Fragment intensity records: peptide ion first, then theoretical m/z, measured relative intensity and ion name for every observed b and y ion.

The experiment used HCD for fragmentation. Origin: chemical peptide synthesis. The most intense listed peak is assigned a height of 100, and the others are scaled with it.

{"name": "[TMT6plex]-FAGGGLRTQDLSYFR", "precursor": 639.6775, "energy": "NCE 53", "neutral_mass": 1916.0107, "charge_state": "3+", "peak_list": {"175.119": [100, "y1"], "322.187": [19, "y2"], "377.239": [52, "b1"], "444.766": [4, "b7^2"], "448.276": [27, "b2"], "485.251": [6, "y3"], "505.297": [26, "b3"], "559.319": [3, "b9^2"], "562.319": [35, "b4"], "572.283": [10, "y4"], "616.833": [15, "b10^2"], "619.340": [45, "b5"], "685.367": [20, "y5"], "732.424": [9, "b6"], "800.394": [4, "y6"], "928.452": [1, "y7"], "1029.500": [2, "y8"], "1232.658": [2, "b10"]}}

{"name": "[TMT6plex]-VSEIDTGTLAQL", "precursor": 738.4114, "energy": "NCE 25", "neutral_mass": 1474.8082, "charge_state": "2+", "peak_list": {"132.102": [4, "y1"], "260.160": [100, "y2"], "329.239": [6, "b1"], "331.198": [39, "y3"], "416.271": [2, "b2"], "545.313": [16, "b3"], "602.351": [2, "y6"], "658.397": [31, "b4"], "773.424": [51, "b5"], "874.472": [25, "b6"], "931.509": [29, "y9"], "1032.541": [98, "b8"], "1145.625": [65, "b9"], "1216.662": [94, "b10"]}}

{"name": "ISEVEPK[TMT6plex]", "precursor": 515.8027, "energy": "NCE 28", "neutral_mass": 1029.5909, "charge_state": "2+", "peak_list": {"201.123": [10, "b2"], "330.166": [13, "b3"], "376.276": [11, "y1"], "429.234": [10, "b4"], "473.328": [100, "y2"], "558.277": [9, "b5"], "602.371": [29, "y3"], "701.440": [13, "y4"], "830.482": [6, "y5"]}}

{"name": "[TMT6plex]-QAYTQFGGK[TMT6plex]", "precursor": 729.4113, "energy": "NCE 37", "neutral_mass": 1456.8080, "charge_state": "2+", "peak_list": {"358.229": [100, "b1"], "376.276": [25, "y1"], "429.266": [81, "b2"], "433.297": [25, "y2"], "490.319": [59, "y3"], "592.329": [54, "b3"], "637.387": [58, "y4"], "693.377": [31, "b4"], "765.446": [29, "y5"], "821.435": [40, "b5"], "866.493": [46, "y6"], "968.504": [17, "b6"], "1025.525": [9, "b7"], "1029.557": [28, "y7"], "1082.547": [10, "b8"], "1100.594": [44, "y8"]}}

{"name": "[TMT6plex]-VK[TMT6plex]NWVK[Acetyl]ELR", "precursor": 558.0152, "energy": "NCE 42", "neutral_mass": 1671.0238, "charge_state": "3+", "peak_list": {"175.119": [100, "y1"], "288.203": [42, "y2"], "329.239": [16, "b1"], "343.752": [11, "b2^2"], "400.773": [33, "b3^2"], "417.246": [7, "y3"], "493.813": [51, "b4^2"], "543.347": [46, "b5^2"], "587.351": [19, "y4"], "628.400": [36, "b6^2"], "672.404": [18, "y8^2"], "686.420": [18, "y5"], "692.921": [26, "b7^2"], "749.463": [10, "b8^2"], "872.499": [12, "y6"], "986.542": [9, "y7"], "1085.687": [4, "b5"]}}

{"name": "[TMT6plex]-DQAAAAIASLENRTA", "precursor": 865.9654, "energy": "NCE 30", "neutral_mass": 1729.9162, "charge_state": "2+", "peak_list": {"191.103": [4, "y2"], "345.197": [100, "b1"], "347.204": [6, "y3"], "461.247": [88, "y4"], "473.256": [59, "b2"], "544.293": [61, "b3"], "590.289": [9, "y5"], "615.330": [60, "b4"], "686.367": [57, "b5"], "703.373": [9, "y6"], "757.404": [86, "b6"], "770.918": [71, "b13^2"], "790.405": [28, "y7"], "821.442": [41, "b14^2"], "861.442": [55, "y8"], "870.488": [77, "b7"], "941.525": [36, "b8"], "974.527": [30, "y9"], "1028.557": [20, "b9"], "1045.564": [34, "y10"], "1116.601": [39, "y11"], "1141.641": [5, "b10"], "1187.638": [37, "y12"], "1258.675": [29, "y13"], "1270.684": [27, "b11"], "1386.734": [40, "y14"]}}

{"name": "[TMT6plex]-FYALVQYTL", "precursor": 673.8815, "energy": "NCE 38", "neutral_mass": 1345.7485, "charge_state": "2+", "peak_list": {"132.102": [4, "y1"], "233.150": [18, "y2"], "377.239": [9, "b1"], "540.302": [14, "b2"], "611.339": [57, "b3"], "724.423": [100, "b4"], "823.492": [45, "b5"], "951.550": [28, "b6"]}}

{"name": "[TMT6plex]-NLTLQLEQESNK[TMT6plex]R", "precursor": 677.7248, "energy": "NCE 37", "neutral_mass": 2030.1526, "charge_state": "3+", "peak_list": {"175.119": [43, "y1"], "266.692": [5, "y2^2"], "323.714": [4, "y3^2"], "344.213": [70, "b1"], "367.230": [53, "y4^2"], "431.751": [8, "y5^2"], "457.297": [49, "b2"], "495.780": [63, "y6^2"], "532.377": [4, "y2"], "558.345": [92, "b3"], "560.301": [9, "y7^2"], "616.843": [15, "y8^2"], "646.420": [5, "y3"], "671.429": [70, "b4"], "680.873": [18, "y9^2"], "733.452": [22, "y4"], "737.415": [23, "y10^2"], "787.939": [37, "y11^2"], "799.488": [100, "b5"], "844.481": [39, "y12^2"], "862.494": [14, "y5"], "912.572": [28, "b6"], "929.028": [51, "b12^2"], "990.553": [22, "y6"], "1041.614": [30, "b7"], "1119.596": [26, "y7"], "1169.673": [6, "b8"], "1232.680": [25, "y8"], "1298.715": [7, "b9"], "1360.738": [15, "y9"], "1385.747": [2, "b10"], "1473.822": [9, "y10"], "1499.790": [3, "b11"], "1574.870": [6, "y11"]}}

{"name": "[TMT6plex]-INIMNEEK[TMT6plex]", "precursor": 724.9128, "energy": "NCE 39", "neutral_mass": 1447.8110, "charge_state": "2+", "peak_list": {"343.254": [77, "b1"], "376.276": [67, "y1"], "457.297": [100, "b2"], "505.318": [35, "y2"], "570.381": [40, "b3"], "634.361": [15, "y3"], "701.422": [21, "b4"], "748.404": [25, "y4"], "815.465": [15, "b5"], "879.444": [29, "y5"], "944.507": [11, "b6"], "992.528": [9, "y6"], "1073.550": [7, "b7"], "1106.571": [18, "y7"]}}

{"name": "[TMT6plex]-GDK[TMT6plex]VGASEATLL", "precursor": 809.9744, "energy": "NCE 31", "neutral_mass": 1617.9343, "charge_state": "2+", "peak_list": {"245.186": [7, "y2"], "287.192": [1, "b1"], "402.219": [14, "b2"], "493.805": [5, "b6^2"], "537.321": [6, "b7^2"], "601.843": [46, "b8^2"], "637.361": [60, "b9^2"], "666.882": [5, "y11^2"], "687.885": [100, "b10^2"], "744.427": [43, "b11^2"], "759.477": [2, "b3"], "858.545": [3, "b4"], "915.566": [1, "b5"], "986.604": [3, "b6"], "1073.635": [1, "b7"], "1202.678": [4, "b8"], "1217.730": [3, "y10"], "1273.715": [3, "b9"], "1332.757": [1, "y11"], "1374.763": [2, "b10"]}}